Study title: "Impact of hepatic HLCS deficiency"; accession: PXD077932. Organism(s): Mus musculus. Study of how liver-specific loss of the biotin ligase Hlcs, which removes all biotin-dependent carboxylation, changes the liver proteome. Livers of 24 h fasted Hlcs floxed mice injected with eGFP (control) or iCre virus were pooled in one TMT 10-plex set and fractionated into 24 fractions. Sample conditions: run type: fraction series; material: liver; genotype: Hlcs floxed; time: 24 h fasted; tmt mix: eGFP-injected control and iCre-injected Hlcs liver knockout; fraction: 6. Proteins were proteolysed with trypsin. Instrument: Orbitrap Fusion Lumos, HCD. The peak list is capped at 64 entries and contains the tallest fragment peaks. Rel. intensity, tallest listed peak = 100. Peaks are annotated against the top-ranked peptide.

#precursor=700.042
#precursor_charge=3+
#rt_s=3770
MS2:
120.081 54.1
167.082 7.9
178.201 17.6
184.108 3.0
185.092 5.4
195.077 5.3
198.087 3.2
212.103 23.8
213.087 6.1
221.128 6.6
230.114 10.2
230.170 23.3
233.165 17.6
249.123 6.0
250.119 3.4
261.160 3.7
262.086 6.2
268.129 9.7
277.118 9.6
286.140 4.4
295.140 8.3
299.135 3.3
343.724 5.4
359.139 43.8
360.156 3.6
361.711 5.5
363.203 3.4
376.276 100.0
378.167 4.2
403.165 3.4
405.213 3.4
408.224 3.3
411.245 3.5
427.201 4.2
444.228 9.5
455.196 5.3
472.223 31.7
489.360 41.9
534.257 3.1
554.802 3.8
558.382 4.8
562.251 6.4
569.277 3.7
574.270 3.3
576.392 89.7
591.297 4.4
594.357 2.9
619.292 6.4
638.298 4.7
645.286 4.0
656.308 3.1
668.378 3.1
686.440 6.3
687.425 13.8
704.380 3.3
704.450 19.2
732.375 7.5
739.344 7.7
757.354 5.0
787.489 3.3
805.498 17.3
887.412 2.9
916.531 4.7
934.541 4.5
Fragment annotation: y1 = 376.28; y2 = 489.36; y3 = 576.39; y4 = 704.45; y5 = 805.50; y6 = 934.54; b2 = 261.16; b5 = 619.29; b6 = 732.38; y3-H2O = 558.38; y4-H2O = 686.44; y4-NH3 = 687.43; y4-H2O++ = 343.72; y5-H2O = 787.49; y6-H2O = 916.53; b6-CH4SO = 668.38; a2 = 233.17; a5 = 591.30; a6 = 704.38; internal PS-H2O = 167.08; internal PN-CO = 184.11; internal PS = 185.09; internal PN = 212.10; internal TF-CO = 221.13; internal TQ = 230.11; internal TF = 249.12; internal NM(ox) = 262.09; internal PST-H2O = 268.13; internal FE = 277.12; internal PST = 286.14; internal PNM(ox) = 359.14; internal TFE-H2O = 360.16; internal TFE = 378.17; internal PNM(ox)L = 472.22; internal PSTFE = 562.25; internal PNM(ox)LP = 569.28; internal PNM(ox)LPS = 656.31; imm. F = 120.08; whole tag = 230.17
Leading candidate: LFPNM(ox)LPSTFETQSIK(tmt)
Confidence: probable
Modified residues: oxidation on M5 and a TMT 6/10/11-plex tag on K16; Calculated monoisotopic mass: 2097.1019 Da; Share of listed intensity explained: 83%; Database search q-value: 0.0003; Organism: Mus musculus; Precursor neutral mass: 2097.104 Da; Residues the ladder does not order: L1-F2, P3-M5, P7-F10